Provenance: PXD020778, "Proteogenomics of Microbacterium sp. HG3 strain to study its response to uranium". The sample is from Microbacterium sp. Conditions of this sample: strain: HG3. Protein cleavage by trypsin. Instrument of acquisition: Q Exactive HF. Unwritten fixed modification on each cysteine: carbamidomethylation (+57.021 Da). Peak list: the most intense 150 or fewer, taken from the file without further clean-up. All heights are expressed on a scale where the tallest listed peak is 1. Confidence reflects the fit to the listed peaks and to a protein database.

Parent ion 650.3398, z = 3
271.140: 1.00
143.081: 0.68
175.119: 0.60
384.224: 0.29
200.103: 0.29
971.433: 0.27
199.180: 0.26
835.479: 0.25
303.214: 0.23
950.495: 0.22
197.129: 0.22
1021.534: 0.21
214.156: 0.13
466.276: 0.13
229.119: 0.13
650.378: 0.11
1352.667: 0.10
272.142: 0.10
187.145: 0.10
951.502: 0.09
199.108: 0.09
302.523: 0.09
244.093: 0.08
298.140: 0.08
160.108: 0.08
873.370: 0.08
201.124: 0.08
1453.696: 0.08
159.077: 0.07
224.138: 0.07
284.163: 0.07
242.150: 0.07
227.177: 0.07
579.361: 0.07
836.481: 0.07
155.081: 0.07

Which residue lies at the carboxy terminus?
Arginine (R)

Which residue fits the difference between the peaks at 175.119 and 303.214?
The spacing of 128.095 matches lysine (K), whose residue mass is 128.095.

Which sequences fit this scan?
AAQLITSNEADQQLYKR - 99%

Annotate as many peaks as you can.
* 143.081 = b_2
* 175.119 = y_1
* 199.180 = int LI-CO
* 200.103 = int AQ
* 214.156 = int QL-CO
* 227.177 = int LI
* 242.150 = int QL
* 244.093 = int NE
* 271.140 = b_3
* 272.142 = b_3+i
* 303.214 = y_2
* 384.224 = b_4
* 466.276 = y_3
* 579.361 = y_4
* 835.479 = y_6
* 836.481 = y_6+i
* 1021.534 = y_8

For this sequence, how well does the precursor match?
Error in ppm: -2.0 (calculated m/z 650.3411).

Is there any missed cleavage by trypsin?
1, C-terminal to K16.

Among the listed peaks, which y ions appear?
y1, y2, y3, y4, y6 and y8.